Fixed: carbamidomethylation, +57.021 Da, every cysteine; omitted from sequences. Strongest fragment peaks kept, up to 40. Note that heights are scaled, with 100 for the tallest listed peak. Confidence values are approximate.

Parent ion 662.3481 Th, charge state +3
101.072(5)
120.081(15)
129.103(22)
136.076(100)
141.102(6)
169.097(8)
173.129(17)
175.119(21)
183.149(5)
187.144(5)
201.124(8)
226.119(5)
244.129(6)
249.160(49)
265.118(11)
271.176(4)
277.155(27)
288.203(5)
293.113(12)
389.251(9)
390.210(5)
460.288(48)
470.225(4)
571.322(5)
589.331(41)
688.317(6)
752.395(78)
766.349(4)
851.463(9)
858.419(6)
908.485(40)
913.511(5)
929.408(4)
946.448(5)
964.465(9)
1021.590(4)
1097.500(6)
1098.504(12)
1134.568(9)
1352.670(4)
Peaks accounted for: 175.12 y1; 288.20 y2; 389.25 y3; 460.29 y4; 589.33 y5; 752.40 y6; 851.46 y7; 908.49 y8; 1352.67 y12; 277.16 b2; 964.47 b8; 1134.57 b10; 271.18 y2-NH3; 571.32 y5-H2O; 946.45 b8-H2O; 249.16 a2; 244.13 int DK; 265.12 int YE-CO; 293.11 int YE; 136.08 Imm-Y
First choice: LYIDKN[Deamidated]DTLGVYEATLR
Reliability: 0.95
Other possibilities: nothing close
Modified residues: deamidation on N6 | Error: +3.6 ppm | Matched intensity: 76% | Bonds covered: 11 of 16 | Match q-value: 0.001 | Observed mass: 1984.022 Da | Order not shown by the fragments: L1-Y2, I3-K5, N6-T8

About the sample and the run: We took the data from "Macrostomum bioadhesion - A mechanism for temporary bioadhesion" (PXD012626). This one is from Macrostomum lignano. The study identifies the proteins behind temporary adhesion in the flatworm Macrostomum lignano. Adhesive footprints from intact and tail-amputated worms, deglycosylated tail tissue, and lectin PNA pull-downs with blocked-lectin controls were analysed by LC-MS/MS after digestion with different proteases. The sample: strain: DV1; material: tail tissue; extract: deglycosylated. The peptides result from digestion with trypsin. Peptides were fragmented with HCD and the spectra were recorded on Q Exactive.